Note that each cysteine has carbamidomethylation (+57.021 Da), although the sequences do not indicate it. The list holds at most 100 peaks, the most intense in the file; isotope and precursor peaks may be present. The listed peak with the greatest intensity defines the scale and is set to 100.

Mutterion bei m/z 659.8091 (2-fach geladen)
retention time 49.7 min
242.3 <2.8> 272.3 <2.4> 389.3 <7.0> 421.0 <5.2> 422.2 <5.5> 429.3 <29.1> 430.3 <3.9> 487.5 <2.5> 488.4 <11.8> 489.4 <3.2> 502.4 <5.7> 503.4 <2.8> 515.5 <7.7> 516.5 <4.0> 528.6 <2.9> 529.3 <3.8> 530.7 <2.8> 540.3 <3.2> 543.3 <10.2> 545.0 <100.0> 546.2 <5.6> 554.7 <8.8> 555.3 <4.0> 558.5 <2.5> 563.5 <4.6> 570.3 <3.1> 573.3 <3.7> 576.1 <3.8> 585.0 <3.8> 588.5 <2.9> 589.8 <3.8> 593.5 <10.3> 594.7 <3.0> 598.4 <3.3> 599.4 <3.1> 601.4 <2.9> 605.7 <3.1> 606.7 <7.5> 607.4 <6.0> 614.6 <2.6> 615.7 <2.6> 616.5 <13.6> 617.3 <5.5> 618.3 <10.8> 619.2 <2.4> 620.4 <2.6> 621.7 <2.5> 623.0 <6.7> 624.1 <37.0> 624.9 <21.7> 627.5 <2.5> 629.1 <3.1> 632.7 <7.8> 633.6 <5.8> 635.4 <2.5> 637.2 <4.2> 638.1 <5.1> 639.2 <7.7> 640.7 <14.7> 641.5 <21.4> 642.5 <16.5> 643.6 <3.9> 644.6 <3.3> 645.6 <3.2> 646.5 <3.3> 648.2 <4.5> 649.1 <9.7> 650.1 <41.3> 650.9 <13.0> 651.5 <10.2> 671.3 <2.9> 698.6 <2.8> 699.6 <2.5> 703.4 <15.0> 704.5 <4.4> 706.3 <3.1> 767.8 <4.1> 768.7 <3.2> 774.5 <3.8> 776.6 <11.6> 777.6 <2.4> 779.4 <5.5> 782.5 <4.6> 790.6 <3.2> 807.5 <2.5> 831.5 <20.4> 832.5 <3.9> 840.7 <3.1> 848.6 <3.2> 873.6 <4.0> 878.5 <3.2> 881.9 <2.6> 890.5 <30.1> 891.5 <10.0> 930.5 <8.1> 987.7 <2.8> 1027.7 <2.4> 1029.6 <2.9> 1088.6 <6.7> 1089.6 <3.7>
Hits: {"IQFVGACNPPTD": 0.99}
Mods: only the fixed ones
Error: +1.0 ppm
Intensity explained: 26%
Cleavages seen: 7 of 11
Precursor neutral mass: 1317.604 Da
Cleavage: one end was not made by the enzyme
Residues the ladder does not order: I1-Q2, P9-D12
Annotated peaks: 890.5 is b8+, 429.3 is y4+, 831.5 is y8+, 703.4 is y6+, 616.5 is b6+, 488.4 is b4+, 776.6 is b7+, 543.3 is y5+, 891.5 is b8+ 13C, 930.5 is y9+, 389.3 is b3+, 617.3 is b6+ 13C, 704.5 is y6+ 13C, 873.6 is b8-NH3+, 430.3 is y4+ 13C, 832.5 is y8+ 13C, 774.5 is y7+, 598.4 is b6-H2O+, 489.4 is b4+ 13C, 242.3 is b2+, 777.6 is b7+ 13C

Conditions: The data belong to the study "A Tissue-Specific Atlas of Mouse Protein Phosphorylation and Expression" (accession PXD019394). Species: Mus musculus. Conditions of this sample: run type: fraction series; material: brain; extract: whole proteome, in-gel tryptic digest; fraction: 1. Digestion protease: trypsin. Setup: LTQ Orbitrap, CID. The fragment scans are low resolution (about ±0.5 m/z).